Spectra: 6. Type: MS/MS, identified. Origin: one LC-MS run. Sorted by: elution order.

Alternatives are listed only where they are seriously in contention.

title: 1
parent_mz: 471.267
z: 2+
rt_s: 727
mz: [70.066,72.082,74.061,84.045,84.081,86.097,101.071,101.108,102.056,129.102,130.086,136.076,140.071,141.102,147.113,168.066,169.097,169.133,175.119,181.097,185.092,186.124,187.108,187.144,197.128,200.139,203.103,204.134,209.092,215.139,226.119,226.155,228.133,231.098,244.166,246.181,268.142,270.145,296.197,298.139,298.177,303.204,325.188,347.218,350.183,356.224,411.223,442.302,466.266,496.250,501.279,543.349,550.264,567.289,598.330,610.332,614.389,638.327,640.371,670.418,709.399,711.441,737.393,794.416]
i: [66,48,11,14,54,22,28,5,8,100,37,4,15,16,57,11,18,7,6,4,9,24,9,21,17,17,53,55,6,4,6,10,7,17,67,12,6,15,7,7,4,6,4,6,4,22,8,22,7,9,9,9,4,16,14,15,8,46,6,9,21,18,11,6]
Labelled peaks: 70.066 P immonium | 72.082 V immonium | 74.061 a1 | 84.045 E-H2O immonium | 84.081 K-NH3 immonium | 101.108 K immonium | 102.056 E immonium | 129.102 y1-H2O | 130.086 y1-NH3 | 147.113 y1 | 203.103 a2 | 231.098 b2 | 246.181 y2 | 270.145 internal PAT | 296.197 internal PVV | 298.139 internal EPA | 298.177 internal TPV | 347.218 y7-H2O^2 | 356.224 y7^2 | 442.302 y4 | 466.266 internal PATPV | 543.349 y5 | 614.389 y6 | 711.441 y7
Candidate: TEPATPVVK
P(correct): 99%
Cleavages seen: 6 of 8; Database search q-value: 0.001; Source protein: Zinc finger piccolo-type domain-containing protein (BSN, A0ABI7ZKT6)

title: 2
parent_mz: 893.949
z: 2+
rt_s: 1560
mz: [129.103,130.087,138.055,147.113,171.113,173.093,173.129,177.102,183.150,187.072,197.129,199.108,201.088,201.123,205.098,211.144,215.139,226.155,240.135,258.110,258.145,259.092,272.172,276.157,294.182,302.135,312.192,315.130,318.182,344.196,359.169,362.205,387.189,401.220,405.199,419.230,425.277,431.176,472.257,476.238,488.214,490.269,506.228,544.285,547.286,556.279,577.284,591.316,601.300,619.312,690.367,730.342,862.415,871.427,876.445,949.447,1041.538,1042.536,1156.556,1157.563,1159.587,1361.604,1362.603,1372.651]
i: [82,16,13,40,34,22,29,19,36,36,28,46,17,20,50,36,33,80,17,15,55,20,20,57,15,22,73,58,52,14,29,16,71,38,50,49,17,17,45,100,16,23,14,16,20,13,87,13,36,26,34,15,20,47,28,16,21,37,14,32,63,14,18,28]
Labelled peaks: 129.103 y1-H2O | 130.087 y1-NH3 | 147.113 y1 | 173.129 a2 | 201.123 b2 | 862.415 y8 | 949.447 y9 | 1159.587 y11
Candidate: SLSDPKPLSPTAEESTK
P(correct): 90%
Cleavages seen: 5 of 16; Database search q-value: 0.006; Source protein: Zinc finger piccolo-type domain-containing protein (BSN, A0ABI7ZKT6)

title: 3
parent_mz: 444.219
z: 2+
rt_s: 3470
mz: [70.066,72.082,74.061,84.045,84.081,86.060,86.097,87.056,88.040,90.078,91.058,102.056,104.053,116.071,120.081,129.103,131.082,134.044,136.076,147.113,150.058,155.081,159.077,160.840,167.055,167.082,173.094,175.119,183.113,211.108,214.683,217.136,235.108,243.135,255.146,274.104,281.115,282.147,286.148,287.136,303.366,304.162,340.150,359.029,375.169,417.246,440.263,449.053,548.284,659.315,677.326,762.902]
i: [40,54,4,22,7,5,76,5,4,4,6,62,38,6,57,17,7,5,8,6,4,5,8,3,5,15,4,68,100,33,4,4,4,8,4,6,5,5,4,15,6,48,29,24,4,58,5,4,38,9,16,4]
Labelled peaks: 72.082 V immonium | 84.045 a1 | 86.097 L/I immonium | 102.056 E immonium | 104.053 M immonium | 175.119 y1 | 183.113 a2 | 211.108 b2 | 243.135 internal LE | 286.148 y2-H2O | 287.136 y2-NH3 | 304.162 y2 | 340.150 b3 | 417.246 y3 | 548.284 y4 | 659.315 y5-H2O | 677.326 y5
Candidate: [-17.0265]-QVEMLER
P(correct): 99%
Cleavages seen: 5 of 6; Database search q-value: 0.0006; Source protein: SEC7 domain-containing protein (IQSEC1, A0ABI7WTW2)

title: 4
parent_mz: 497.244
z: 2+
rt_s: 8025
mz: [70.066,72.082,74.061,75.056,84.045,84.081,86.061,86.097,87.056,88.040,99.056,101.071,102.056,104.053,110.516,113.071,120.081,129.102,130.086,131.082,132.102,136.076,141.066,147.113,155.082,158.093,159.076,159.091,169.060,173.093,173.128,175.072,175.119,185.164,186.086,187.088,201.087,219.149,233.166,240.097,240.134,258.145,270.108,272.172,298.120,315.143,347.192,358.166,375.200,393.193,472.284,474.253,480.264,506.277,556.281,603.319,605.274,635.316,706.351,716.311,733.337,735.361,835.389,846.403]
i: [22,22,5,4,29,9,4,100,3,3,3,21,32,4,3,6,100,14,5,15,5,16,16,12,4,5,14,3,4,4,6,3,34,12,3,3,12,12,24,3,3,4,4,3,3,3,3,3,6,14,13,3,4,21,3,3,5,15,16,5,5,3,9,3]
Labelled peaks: 74.061 T immonium | 84.045 E-H2O immonium | 86.097 L/I immonium | 102.056 E immonium | 104.053 M immonium | 131.082 a2 | 141.066 b2-H2O | 158.093 y1-NH3 | 159.076 b2 | 175.119 y1 | 270.108 b3-H2O | 393.193 y3 | 506.277 y4 | 635.316 y5 | 706.351 y6 | 835.389 y7
Candidate: GTEAELSMR
P(correct): 99%
Cleavages seen: 6 of 8; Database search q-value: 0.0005; Source protein: SRC kinase signaling inhibitor 1 (SRCIN1, A0ABI7YIY5)

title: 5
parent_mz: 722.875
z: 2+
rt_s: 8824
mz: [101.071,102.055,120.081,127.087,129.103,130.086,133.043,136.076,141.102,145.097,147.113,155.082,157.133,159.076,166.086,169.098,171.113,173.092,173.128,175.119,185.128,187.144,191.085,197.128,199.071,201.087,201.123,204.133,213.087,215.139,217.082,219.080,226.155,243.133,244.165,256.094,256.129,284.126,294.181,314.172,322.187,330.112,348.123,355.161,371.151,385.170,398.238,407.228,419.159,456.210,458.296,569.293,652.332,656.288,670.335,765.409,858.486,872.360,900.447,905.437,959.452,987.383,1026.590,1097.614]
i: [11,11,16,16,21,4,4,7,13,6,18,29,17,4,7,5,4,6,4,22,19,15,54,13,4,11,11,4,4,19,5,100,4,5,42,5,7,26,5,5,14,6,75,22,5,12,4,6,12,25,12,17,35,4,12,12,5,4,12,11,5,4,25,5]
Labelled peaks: 102.055 E immonium | 129.103 y1-H2O | 130.086 y1-NH3 | 147.113 y1 | 155.082 b2-CH4SO | 191.085 a2 | 219.080 b2 | 226.155 y2-H2O | 244.165 y2 | 256.129 internal PAS | 284.126 b3-CH4SO | 314.172 internal EAI | 330.112 b3-H2O | 348.123 b3 | 355.161 b4-CH4SO | 385.170 internal PASE | 419.159 b4 | 456.210 internal PASEA | 458.296 y4 | 569.293 internal PASEAI | 858.486 y8 | 1026.590 y10 | 1097.614 y11
Candidate: M[+15.9949]AEAPASEAITLPK
P(correct): 99%
Cleavages seen: 7 of 13; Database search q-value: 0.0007; Source protein: Microtubule-associated protein (MAP2, A0ABI7YUH5)

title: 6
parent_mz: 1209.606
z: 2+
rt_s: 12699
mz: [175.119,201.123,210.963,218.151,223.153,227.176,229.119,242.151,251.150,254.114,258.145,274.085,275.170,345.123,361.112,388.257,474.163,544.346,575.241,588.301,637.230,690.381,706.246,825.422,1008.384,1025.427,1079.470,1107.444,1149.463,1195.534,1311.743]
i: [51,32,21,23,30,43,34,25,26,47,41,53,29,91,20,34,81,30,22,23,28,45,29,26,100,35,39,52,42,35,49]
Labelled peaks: 201.123 internal SL | 242.151 internal LQ | 258.145 y2-NH3 | 274.085 b2 | 275.170 y2 | 345.123 b3 | 388.257 y3 | 474.163 b4 | 544.346 y5 | 637.230 b5 | 706.246 b6-H2O | 1008.384 b8 | 1107.444 b9 | 1311.743 y12
Candidate: [+42.0106]-AC[+57.0215]AEYSFHVPSLEELVGVLQK
P(correct): 90%
Cleavages seen: 9 of 20; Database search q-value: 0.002; Source protein: Chromosome 11 open reading frame 54 (CD1H11orf54, A0ABI7XGP8)

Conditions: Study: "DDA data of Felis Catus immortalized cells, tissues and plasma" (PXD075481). Species: Felis catus. Resource study building a PeptideAtlas of the domestic cat proteome from immortalized feline cell lines, several tissues and serum using DDA proteomics. Tissues come from a single healthy cat, acquired as technical replicate runs; the aim is identification coverage, not comparison between groups. Tissue homogenized in 8 M urea, reduced (TCEP), alkylated (iodoacetamide), trypsin digested, C18 cleaned; nanoLC DDA on Q Exactive HF, mostly 4 h gradients, three replicate runs per tissue. enzyme=trypsin. Mass spectrometer Q Exactive HF, fragmentation HCD.